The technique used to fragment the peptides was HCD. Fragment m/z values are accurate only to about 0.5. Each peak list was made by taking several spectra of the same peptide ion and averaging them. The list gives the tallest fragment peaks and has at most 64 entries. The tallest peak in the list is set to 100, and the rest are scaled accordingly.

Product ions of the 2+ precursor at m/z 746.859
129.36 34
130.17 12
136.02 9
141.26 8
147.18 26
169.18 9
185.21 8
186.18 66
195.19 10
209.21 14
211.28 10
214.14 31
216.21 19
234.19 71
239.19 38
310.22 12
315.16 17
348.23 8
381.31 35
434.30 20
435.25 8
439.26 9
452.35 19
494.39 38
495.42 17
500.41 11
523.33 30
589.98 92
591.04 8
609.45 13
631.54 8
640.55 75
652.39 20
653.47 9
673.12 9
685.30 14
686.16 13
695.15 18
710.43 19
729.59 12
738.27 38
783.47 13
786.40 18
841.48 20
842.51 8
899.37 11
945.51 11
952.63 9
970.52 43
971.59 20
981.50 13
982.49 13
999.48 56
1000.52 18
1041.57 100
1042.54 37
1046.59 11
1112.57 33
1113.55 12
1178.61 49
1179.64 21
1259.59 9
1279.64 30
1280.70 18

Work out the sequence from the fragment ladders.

Precursor m/z = 746.859, charge = 2+, neutral mass = 1491.703 Da.

The y series goes from the C-terminus, and its starting value is water plus a proton (19.018):
y1 147.18: +128.16 = K/Q
y2 234.19: +87.01 = S
y3 381.31: +147.12 = F
y4 494.39: +113.08 = L/I
y5 609.45: +115.06 = D
y6 710.43: +100.98 = T
y7 841.48: +131.05 = M
y8 970.52: +129.04 = E
y9 1041.57: +71.05 = A
y10 1178.61: +137.04 = H
y11 1279.64: +101.03 = T
Spacing between the final y ion and MH+: 213.07 = a gap that may be G + R, or N + V (this step gives no order)

b series, N-terminal end first, starting from the mass of a proton (1.007):
b2 214.14: +213.13 = a gap that may be G + R, or N + V (this step gives no order)
b3 315.16: +101.02 = T
b4 452.35: +137.19 = H
b5 523.33: +70.98 = A
b6 652.39: +129.06 = E
b7 783.47: +131.08 = M
b9 999.48: +216.01 = a gap that may be C + L/I, or D + T, or E + S (this step gives no order)
b10 1112.57: +113.09 = L/I
b11 1259.59: +147.02 = F
Remainder from the last b ion to MH+ minus water: 215.11 = a gap that may be K/Q + S, or N + T (this step gives no order)

That gives [213.13 Da]THAEMTDLFS(K/Q); these steps do not settle the rest. Read L as L or I.

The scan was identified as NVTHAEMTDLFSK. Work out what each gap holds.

NV weighs 213.111, for the gap of 213.13.
Total: 1491.703 Da calculated, 1491.703 Da from the precursor.

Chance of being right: 99%
Peak labels: 147.18 = y1, 186.18 = a2, 214.14 = b2, 216.21 = y2-H2O, 234.19 = y2, 315.16 = b3, 381.31 = y3, 434.30 = b4-H2O, 452.35 = b4, 494.39 = y4, 495.42 = y4 isotope, 500.41 = b9²⁺, 523.33 = b5, 589.98 = y10²⁺, 609.45 = y5, 640.55 = y11²⁺, 652.39 = b6, 653.47 = b6 isotope, 710.43 = y6, 738.27 = precursor-H2O²⁺, 783.47 = b7, 841.48 = y7, 842.51 = y7 isotope, 970.52 = y8, 971.59 = y8 isotope, 981.50 = b9-H2O, 982.49 = b9-NH3, 999.48 = b9, 1000.52 = b9 isotope, 1041.57 = y9, 1042.54 = y9 isotope, 1112.57 = b10, 1113.55 = b10 isotope, 1178.61 = y10, 1179.64 = y10 isotope, 1259.59 = b11, 1279.64 = y11, 1280.70 = y11 isotope